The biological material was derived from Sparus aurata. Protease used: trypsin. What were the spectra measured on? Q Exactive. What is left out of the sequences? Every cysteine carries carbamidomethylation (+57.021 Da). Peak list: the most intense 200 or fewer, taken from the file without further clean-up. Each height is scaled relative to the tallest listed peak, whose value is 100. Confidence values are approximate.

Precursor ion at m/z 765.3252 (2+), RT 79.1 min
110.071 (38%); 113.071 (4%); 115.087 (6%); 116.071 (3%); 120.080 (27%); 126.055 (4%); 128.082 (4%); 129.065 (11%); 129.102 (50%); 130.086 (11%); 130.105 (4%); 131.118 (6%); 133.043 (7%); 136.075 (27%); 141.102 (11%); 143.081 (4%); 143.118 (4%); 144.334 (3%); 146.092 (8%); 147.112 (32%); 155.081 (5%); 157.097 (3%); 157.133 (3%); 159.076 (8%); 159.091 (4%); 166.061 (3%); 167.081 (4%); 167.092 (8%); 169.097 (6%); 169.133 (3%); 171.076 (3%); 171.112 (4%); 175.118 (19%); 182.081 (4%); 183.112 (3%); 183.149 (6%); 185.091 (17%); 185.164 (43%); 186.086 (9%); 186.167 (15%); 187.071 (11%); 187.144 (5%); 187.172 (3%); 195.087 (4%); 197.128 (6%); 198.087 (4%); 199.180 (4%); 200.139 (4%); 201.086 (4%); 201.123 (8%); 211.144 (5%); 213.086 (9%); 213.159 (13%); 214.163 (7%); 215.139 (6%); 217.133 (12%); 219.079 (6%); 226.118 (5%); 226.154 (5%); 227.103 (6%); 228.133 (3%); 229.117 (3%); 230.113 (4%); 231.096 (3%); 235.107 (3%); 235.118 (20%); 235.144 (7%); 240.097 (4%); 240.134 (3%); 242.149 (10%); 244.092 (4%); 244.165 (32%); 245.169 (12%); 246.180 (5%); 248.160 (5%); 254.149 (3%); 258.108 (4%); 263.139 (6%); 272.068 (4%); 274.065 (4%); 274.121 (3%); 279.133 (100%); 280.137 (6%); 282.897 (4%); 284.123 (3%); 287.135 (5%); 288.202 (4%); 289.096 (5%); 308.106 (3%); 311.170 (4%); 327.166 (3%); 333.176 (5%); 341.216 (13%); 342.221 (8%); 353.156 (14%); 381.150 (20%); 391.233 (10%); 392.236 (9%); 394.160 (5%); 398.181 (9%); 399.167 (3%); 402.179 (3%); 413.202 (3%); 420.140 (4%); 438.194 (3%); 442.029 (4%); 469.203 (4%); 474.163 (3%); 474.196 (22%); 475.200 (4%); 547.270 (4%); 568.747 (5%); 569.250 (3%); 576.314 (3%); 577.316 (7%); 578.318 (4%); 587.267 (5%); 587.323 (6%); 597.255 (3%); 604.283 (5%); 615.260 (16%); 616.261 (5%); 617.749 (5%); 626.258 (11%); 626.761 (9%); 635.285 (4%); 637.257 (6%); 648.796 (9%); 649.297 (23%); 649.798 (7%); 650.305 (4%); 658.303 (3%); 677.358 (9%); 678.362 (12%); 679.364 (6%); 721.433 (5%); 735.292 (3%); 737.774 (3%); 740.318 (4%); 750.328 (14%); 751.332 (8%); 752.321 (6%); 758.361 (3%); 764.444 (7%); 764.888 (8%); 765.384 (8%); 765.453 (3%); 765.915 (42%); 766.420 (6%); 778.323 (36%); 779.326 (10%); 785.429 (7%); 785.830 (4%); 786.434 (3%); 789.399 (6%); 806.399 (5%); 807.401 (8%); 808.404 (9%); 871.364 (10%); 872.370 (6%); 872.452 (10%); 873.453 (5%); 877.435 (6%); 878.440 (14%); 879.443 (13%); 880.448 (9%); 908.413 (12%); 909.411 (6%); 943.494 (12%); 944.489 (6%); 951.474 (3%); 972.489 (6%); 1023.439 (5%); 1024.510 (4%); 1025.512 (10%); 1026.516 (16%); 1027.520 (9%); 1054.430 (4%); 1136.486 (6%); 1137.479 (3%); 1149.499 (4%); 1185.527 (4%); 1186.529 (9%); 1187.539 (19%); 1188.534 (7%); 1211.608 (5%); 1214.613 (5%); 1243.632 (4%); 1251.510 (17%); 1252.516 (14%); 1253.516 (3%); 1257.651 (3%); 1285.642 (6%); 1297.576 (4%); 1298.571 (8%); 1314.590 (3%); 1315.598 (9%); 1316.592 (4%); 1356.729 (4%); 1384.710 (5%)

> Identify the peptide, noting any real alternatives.
DAGHPHYPFNDPY
Reliability: 99%
Lower-ranked matches: none found

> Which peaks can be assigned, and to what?
- y2, 279.13
- Imm-H, 110.07
- b7, 778.32
- Imm-F, 120.08
- Imm-Y, 136.08
- int PFND, 474.20
- b4, 381.15
- b11, 1251.51
- b6, 615.26
- a7, 750.33
- a4, 353.16
- b11 isotope, 1252.52
- b2, 187.07
- b11++, 626.26
- b7 isotope, 779.33
- b11++ isotope, 626.76
- int PHY, 398.18
- a7 isotope, 751.33
- a2, 159.08
- y2 isotope, 280.14
- y6, 752.32
- y5-H2O, 637.26
- b10, 1136.49
- b11-NH3++, 617.75
- b10++, 568.75
- a6, 587.27
- y3, 394.16
- b6 isotope, 616.26
- int PFND isotope, 475.20
- y9, 1149.50
- b3, 244.09
- y1, 182.08
- b6-H2O, 597.26
- b10++ isotope, 569.25
- b8++, 438.19
- y6-NH3, 735.29
- b11 2nd isotope, 1253.52
Probable second peptide in the scan: MISRLQNEIEAVK [z=2] - y1 147.11, y2 246.18, b8 972.49, b10 1214.61, b11 1285.64, b12 1384.71